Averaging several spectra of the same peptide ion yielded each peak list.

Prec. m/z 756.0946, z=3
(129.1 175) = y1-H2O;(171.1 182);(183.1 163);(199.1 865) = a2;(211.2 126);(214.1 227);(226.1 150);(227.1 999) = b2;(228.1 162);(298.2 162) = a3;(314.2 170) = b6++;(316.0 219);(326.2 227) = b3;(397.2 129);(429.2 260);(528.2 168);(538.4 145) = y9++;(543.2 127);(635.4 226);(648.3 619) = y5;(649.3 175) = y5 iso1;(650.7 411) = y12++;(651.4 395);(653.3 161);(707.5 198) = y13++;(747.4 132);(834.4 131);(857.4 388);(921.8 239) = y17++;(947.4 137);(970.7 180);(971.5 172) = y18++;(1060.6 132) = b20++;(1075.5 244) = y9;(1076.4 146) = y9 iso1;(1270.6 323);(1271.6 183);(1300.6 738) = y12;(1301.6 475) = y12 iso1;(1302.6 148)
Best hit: LLVVDSLLLPGAPSKDPEFQK
Assignment confidence: 90%
Lower-ranked matches: none close
Mods: none
Molecular formula: C105H172N24O31
Residues whose order the peaks leave open: D5-S6, P10-A12, P13-D16, P17-Q20

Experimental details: Derived from Zea mays. These are HCD spectra. Expect fragment mass errors of up to 0.5 m/z.